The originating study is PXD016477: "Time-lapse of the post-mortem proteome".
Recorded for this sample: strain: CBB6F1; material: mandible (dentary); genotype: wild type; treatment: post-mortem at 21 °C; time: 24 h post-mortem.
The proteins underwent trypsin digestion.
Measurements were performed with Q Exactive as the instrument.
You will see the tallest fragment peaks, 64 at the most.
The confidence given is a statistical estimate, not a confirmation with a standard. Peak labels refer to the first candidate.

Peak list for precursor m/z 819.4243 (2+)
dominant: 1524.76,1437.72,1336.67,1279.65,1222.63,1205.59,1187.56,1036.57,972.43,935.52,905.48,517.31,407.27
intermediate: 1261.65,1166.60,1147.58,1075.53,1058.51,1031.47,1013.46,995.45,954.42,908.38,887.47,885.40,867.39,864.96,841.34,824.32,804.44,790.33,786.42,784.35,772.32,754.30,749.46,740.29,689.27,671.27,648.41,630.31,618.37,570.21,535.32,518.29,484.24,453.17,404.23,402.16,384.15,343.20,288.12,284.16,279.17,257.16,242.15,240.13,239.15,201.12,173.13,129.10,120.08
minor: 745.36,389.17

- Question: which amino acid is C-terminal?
  Leucine or isoleucine (L/I)

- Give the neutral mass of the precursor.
  1636.834 Da, the result of (m/z minus 1.00728) times 2.

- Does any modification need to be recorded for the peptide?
  Negative.

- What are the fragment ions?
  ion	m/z
immonium F	120.08
a2+	173.13
b2+	201.12
int LQ	242.15
int QK	257.16
y2+	279.17
b3-H2O+	284.16
int GET	288.12
int TLQ	343.20
int TGET	389.17
int QKF	404.23
y3+	407.27
y4-H2O+	517.31
y4-NH3+	518.29
y4+	535.32
y5+	648.41
b15-NH3++	745.36
y6+	749.46
y8+	935.52
b11-H2O+	972.43
y9+	1036.57
y11+	1222.63
y12-H2O+	1261.65
y12+	1279.65
y13+	1336.67
y14+	1437.72
y15+	1524.76

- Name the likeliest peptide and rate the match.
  {"ISTGGGETGETLQKFL": "99%"}

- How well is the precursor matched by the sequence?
  The error is +2.0 ppm, given a calculated m/z of 819.4227.

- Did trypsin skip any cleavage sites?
  Yes: after K14 (1 in all).